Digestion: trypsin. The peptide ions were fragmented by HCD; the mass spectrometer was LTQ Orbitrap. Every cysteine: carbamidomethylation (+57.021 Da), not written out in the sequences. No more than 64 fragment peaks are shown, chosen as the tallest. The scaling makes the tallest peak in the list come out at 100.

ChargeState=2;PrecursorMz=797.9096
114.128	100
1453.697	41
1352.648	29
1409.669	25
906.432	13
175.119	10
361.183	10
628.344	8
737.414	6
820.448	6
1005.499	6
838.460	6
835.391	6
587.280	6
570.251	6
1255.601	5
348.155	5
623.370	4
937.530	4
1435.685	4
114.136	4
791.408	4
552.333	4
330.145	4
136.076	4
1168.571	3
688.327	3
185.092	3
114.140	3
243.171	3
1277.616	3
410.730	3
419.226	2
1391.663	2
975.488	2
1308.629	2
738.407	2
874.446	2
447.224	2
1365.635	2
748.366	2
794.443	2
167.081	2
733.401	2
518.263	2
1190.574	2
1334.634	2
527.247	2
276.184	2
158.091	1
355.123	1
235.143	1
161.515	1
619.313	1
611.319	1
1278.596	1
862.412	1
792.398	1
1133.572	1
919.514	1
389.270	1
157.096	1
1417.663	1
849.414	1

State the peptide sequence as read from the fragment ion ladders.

Converting the precursor at m/z 797.9096 (2+) to neutral mass gives 1593.805 Da.

Here is the y series, read from the C-terminus and starting from water plus a proton (19.018):
y1 175.119: +156.101 = R
y 361.183: +186.064 = a gap consistent with W, or A + D, or E + G
y 587.280: +226.097 = a gap consistent with E + P
y 688.327: +101.047 = T
y 835.391: +147.064 = F
y 906.432: +71.041 = A
y 1005.499: +99.067 = V
y 1168.571: +163.072 = Y
y 1255.601: +87.030 = S
y 1352.648: +97.047 = P
y 1453.697: +101.049 = T
From the last y ion to the whole peptide (MH+): 141.11 = L/I with the terminal +28.03

So far the sequence reads [+28.0313]-LTPSYVAFT{226.097}{186.064}R, with masses in place of the unread parts. Mass does not tell L from I, so L stands for either.

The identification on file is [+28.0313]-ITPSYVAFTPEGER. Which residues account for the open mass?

226.097 = PE (calculated 226.095)
186.064 = GE (calculated 186.064)
The peptide's calculated mass is 1593.804 Da.

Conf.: probable, 90%
Interpreted peaks:
y1 175.119
y3 361.183
y5 587.280
y6 688.327
y7 835.391
y8 906.432
y9 1005.499
y10 1168.571
y11 1255.601
y12 1352.648
y13 1453.697
b2 243.171
y1-NH3 158.091
y5-NH3 570.251
y12-H2O 1334.634
y13-H2O 1435.685
a1 114.128
internal PS-CO 157.096
internal PS-H2O 167.081
internal PS 185.092
internal PSY-H2O 330.145
internal PSY 348.155
internal PSYV 447.224
internal PSYVA 518.263
immonium Y 136.076